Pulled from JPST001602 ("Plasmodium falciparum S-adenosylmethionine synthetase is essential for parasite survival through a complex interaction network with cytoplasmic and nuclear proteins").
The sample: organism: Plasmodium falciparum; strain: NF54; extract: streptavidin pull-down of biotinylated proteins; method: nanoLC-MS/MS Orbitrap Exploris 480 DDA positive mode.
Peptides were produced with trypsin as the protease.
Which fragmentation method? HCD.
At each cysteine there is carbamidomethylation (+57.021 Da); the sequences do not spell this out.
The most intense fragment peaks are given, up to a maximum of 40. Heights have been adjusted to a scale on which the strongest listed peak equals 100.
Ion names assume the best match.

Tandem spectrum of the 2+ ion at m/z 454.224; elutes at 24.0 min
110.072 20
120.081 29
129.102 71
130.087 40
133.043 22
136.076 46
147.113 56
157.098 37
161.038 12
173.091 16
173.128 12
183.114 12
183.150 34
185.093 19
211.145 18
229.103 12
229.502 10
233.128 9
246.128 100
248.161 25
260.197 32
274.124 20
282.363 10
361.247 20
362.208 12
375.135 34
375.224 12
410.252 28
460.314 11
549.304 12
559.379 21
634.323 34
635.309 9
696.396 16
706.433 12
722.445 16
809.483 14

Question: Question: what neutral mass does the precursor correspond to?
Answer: Using (m/z − 1.00728) × 2, the mass is 906.433 Da.

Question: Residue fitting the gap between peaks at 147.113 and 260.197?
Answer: For a gap of 113.084, the match is leucine or isoleucine (L/I), with residue mass 113.084.

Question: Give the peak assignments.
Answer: 147.11 y1 +K, 260.20 y2 +L, 375.22 y3 +D, 634.32 y5 +CV, 274.12 b2 +CI, 129.10 y1-H2O, 130.09 y1-NH3, 133.04 a1, 246.13 a2, 375.14 internal-CVD

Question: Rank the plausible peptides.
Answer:
1) CICVDLK (confidence 0.95)